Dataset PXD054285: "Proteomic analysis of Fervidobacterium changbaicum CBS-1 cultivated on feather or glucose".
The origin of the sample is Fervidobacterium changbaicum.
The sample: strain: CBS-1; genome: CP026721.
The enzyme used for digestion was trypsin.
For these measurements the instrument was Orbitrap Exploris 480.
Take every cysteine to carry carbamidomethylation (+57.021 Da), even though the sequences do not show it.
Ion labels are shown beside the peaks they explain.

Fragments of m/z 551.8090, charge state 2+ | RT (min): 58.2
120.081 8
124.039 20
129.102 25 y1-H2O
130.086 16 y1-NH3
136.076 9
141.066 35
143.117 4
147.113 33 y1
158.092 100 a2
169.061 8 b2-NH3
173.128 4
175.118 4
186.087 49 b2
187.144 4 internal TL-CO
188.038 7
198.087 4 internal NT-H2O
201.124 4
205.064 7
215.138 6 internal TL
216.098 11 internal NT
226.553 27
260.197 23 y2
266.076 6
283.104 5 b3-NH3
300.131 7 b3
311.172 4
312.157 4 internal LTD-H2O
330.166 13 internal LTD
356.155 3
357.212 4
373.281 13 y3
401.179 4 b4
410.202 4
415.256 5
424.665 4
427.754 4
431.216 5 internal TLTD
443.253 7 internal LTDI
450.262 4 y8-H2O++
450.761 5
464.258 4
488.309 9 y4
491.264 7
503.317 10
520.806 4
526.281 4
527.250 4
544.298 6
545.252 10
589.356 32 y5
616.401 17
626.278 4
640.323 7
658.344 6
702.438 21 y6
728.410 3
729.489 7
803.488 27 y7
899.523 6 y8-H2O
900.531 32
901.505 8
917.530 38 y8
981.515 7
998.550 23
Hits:
1. NANTLTDIIK | 99%
Mods: none | Mass error: +0.4 ppm | Intensity explained: 59% | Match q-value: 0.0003 | Protein match: ABC transporter substrate-binding protein (CBS1_02065, A0ABX5QQP1) | Measured neutral mass: 1101.603 Da | Termini: one end was not made by the enzyme | Residues whose order the peaks leave open: N1-A2